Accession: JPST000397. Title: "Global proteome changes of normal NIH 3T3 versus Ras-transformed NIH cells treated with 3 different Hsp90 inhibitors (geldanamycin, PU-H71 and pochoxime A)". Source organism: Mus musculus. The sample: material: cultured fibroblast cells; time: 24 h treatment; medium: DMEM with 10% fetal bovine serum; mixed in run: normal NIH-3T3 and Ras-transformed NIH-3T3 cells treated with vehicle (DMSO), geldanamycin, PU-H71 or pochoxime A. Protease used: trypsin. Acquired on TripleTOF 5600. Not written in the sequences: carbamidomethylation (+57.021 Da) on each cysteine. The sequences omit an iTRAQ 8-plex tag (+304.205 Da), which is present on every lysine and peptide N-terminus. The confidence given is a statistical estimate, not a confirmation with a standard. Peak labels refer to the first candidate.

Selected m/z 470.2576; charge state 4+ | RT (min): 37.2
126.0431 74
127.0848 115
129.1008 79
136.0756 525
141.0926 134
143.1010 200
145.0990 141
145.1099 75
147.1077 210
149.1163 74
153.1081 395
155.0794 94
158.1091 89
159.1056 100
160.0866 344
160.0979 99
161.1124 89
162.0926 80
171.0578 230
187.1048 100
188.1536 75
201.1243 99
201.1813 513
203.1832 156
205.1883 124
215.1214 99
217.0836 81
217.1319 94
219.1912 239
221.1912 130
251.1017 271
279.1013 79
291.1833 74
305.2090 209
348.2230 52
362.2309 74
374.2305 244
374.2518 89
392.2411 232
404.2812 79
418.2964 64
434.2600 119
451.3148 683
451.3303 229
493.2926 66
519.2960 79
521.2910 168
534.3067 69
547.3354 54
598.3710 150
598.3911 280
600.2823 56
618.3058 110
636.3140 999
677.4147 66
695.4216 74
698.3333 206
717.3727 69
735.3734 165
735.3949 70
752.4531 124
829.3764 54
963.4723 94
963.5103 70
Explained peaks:
451.31	y1 +K
598.39	y2 +F
348.22	y3(2+) +P
752.45	y4 +G
392.24	b1 +S
521.29	b2 +E
636.31	b3 +D
735.37	b4 +V
963.51	b6 +LD
291.18	y2-NH3(2+)
618.31	b3-H2O
717.37	b4-H2O
493.29	a2
136.08	Y immonium
Possible peptides:
  SEDVLDYGPFK (99%)
PTMs: only the fixed ones
Monoisotopic mass: 1877.0032 Da
Intensity explained: 35%
Measured neutral mass: 1877.001 Da